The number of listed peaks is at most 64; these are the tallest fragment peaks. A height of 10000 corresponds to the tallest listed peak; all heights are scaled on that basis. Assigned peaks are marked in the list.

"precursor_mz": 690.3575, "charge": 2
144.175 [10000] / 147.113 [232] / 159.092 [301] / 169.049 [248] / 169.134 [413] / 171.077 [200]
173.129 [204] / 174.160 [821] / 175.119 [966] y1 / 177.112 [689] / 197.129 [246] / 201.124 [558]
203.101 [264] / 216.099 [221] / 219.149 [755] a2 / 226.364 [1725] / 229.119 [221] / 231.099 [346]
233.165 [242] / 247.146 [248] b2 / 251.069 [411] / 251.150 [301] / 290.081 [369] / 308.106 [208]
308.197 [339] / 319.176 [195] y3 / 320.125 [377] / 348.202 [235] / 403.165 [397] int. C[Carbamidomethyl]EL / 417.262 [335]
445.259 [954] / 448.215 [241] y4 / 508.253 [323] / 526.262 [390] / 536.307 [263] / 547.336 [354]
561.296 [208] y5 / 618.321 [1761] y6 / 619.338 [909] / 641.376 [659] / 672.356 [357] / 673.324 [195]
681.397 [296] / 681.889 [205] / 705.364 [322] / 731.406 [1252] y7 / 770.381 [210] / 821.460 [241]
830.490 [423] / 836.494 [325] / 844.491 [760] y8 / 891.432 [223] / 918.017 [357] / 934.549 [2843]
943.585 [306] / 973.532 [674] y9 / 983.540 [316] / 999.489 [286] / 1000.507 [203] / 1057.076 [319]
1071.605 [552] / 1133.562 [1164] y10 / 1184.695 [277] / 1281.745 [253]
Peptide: VFC[Carbamidomethyl]ELLGLESGR, probability 0.90
Mass error: +6.5 ppm; Bonds covered: 9 of 11; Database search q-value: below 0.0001; Neutral mass: 1378.700 Da

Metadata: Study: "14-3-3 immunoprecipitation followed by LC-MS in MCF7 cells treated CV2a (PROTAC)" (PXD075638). The sample comes from Homo sapiens. Conditions of this sample: strain: MCF7; material: cells; extract: pan-14-3-3 immunoprecipitation. Protease for the digest: trypsin. Instrument: Orbitrap Exploris 480; fragmentation: HCD.